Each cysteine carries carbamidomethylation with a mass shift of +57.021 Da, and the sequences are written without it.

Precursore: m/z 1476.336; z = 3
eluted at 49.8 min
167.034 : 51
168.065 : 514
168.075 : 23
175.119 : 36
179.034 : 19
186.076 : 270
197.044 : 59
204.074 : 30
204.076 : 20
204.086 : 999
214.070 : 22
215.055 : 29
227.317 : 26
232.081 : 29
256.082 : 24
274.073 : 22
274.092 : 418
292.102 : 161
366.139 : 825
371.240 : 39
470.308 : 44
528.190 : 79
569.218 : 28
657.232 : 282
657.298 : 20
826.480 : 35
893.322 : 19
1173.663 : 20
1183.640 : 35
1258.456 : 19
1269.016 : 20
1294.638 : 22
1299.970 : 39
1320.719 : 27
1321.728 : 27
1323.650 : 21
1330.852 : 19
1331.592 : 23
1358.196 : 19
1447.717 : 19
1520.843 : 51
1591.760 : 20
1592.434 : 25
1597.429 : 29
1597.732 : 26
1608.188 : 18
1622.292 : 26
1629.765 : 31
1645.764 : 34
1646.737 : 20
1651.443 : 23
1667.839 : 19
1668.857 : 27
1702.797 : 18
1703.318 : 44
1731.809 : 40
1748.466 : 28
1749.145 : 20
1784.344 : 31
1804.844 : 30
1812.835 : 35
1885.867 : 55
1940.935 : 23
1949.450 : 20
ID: VSNQTLSLFFTVLQDVPVR with an N-glycan of about 2264 Da, composition not settled (90%)
Neutral mass: 4425.986 Da
Ion assignments: [(168.065, "ox HexNAc-2H2O"), (175.119, "y1+"), (186.076, "ox HexNAc-H2O"), (204.086, "ox HexNAc"), (366.139, "ox HexHexNAc"), (371.240, "y3+"), (470.308, "y4+"), (528.190, "ox Hex2HexNAc"), (826.480, "y7+"), (1173.663, "y10+"), (1183.640, "Y1++"), (1320.719, "y11+"), (1321.728, "y11+ iso1"), (1358.196, "Y2+Fuc++"), (1520.843, "y13+")]

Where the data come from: Cleaved with trypsin. Fragment ions were generated by HCD.